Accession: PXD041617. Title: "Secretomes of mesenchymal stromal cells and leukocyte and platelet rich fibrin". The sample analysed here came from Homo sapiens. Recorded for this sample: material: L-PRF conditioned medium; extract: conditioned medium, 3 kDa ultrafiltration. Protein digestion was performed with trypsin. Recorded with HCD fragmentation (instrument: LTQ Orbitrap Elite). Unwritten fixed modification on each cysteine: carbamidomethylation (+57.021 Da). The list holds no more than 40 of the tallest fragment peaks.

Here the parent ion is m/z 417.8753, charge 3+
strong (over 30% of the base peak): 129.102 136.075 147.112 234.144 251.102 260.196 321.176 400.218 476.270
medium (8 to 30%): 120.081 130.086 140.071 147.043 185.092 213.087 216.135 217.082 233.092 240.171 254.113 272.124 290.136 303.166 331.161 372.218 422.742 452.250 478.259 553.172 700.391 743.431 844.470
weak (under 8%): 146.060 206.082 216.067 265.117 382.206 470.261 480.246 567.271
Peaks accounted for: y1 at 147.112, y2 at 260.196, y4 at 476.270, y7 at 743.431, y7^2+ at 372.218, y8 at 844.470, y8^2+ at 422.742, y1-H2O at 129.102, y1-NH3 at 130.086, y9-H2O^2+ at 478.259, a2 at 251.102, internal SE at 217.082, immonium Y at 136.075
Interpretation: DYETAT[Dehydrated]LSEIK [80%]; alternatively DYET[Dehydrated]ATLSEIK [5%]; alternatively anything else [15%]
The fragments leave the site open.
Taxon: Homo sapiens
Observed mass: 1250.604 Da